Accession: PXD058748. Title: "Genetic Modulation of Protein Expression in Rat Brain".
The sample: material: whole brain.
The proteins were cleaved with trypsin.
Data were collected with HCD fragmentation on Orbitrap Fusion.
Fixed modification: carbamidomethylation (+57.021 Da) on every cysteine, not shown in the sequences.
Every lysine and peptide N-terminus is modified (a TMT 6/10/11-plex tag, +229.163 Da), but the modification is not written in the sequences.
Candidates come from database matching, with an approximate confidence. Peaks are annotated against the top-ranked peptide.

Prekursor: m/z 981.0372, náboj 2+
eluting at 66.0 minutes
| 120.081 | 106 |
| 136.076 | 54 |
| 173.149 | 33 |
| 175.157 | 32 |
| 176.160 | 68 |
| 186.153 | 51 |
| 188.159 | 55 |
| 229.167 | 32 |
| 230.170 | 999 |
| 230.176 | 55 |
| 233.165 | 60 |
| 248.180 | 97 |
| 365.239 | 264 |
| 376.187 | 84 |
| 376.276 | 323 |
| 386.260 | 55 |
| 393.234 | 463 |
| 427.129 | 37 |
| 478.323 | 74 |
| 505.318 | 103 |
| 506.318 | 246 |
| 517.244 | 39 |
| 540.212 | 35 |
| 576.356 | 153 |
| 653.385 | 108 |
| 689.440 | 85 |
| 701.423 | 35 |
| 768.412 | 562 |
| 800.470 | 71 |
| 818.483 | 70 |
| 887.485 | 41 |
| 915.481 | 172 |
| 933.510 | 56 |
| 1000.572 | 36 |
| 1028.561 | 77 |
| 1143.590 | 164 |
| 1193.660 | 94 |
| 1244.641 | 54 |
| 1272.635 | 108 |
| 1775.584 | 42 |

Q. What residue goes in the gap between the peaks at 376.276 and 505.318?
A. A difference of 129.042 is observed; it matches glutamate (E), residue mass 129.043.

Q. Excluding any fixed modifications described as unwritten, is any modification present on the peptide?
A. None to report.

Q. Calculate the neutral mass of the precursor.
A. With 1.00728 as the proton mass, (m/z − 1.00728) × 2 = 1960.060 Da.

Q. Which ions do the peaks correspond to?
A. y1+ 376.28, y2+ 505.32, y3+ 576.36, y4+ 689.44, y5+ 818.48, y6+ 933.51, y8+ 1193.66, b1+ 393.23, b2+ 506.32, b3+ 653.39, b4+ 768.41, b5+ 915.48, b6+ 1028.56, b7+ 1143.59, b8+ 1272.64, y5-H2O+ 800.47, a1+ 365.24, a2+ 478.32, a5+ 887.49, a6+ 1000.57, a8+ 1244.64, internal-LFD 376.19, immonium F 120.08, immonium Y 136.08, cleaved tag 230.17

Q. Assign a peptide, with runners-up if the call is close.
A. YLFDFLDELAEK (very strong)